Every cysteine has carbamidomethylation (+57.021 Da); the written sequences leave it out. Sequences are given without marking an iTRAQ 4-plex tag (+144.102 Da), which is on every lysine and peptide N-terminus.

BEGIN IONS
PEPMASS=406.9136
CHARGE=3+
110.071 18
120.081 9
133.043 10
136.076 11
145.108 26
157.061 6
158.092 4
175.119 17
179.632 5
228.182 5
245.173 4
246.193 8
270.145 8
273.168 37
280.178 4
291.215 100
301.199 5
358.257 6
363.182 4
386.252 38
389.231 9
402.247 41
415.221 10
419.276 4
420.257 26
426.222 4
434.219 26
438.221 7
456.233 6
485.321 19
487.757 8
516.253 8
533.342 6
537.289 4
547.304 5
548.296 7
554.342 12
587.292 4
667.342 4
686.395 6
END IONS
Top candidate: QIVSNLEK
Confidence: tentative
Competing matches: QLVSNLEK (tentative)
Measured neutral mass: 1217.719 Da
Peak assignments, assuming the first:
ion	m/z
y1+	291.215
y2-H2O+	402.247
b2+	386.252
b1+	273.168
whole tag	145.108
y2+	420.257
b3+	485.321
b4-H2O+	554.342
y3+	533.342
b5+	686.395
a2+	358.257
a1+	245.173

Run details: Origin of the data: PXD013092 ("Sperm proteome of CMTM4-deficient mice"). In terms of species, the sample is from Mus musculus. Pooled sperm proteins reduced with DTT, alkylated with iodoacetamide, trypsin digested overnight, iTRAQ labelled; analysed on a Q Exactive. Sample details: material: sperm; itraq mix: Cmtm4 knockout and wild type. Protease for the digest: trypsin. Measurements were performed with Q Exactive as the instrument.